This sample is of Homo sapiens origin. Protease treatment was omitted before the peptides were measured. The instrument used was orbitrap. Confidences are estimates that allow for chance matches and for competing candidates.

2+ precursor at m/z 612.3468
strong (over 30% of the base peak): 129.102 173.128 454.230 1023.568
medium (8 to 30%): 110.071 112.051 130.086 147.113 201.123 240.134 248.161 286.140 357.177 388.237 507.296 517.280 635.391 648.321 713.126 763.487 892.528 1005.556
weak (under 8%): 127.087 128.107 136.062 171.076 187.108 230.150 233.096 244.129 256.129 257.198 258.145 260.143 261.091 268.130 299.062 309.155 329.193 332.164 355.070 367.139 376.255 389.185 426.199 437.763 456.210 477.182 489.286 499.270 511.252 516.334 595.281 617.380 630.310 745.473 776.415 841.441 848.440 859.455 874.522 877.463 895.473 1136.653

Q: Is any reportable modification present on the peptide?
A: No, nothing to report.

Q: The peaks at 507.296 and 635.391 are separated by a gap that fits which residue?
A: Peak-to-peak difference 128.095; matches lysine (K), residue mass 128.095.

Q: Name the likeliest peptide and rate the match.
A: SIMEKKMKTK (99%)

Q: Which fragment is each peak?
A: y1-H2O = 129.102, y1-NH3 = 130.086, y1 = 147.113, a2 = 173.128, b2 = 201.123, y2-H2O = 230.150, internal ME-CO = 233.096, internal EK-H2O = 240.134, y2 = 248.161, internal KK = 257.198, internal EK = 258.145, internal KM = 260.143, internal ME = 261.091, b3 = 332.164, y3 = 376.255, internal KKM = 388.237, internal MEK = 389.185, y7-H2O++ = 437.763, y4-H2O = 489.286, y4 = 507.296, internal KKMK = 516.334, internal MEKK = 517.280, y5-H2O = 617.380, y5 = 635.391, y6-H2O = 745.473, y6 = 763.487, b7 = 848.440, y7-H2O = 874.522, y7 = 892.528, y8-H2O = 1005.556, y8 = 1023.568, y9 = 1136.653

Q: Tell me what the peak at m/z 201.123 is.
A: m/z 201.123, ion b2, the first 2 residues (SI), charge 1+.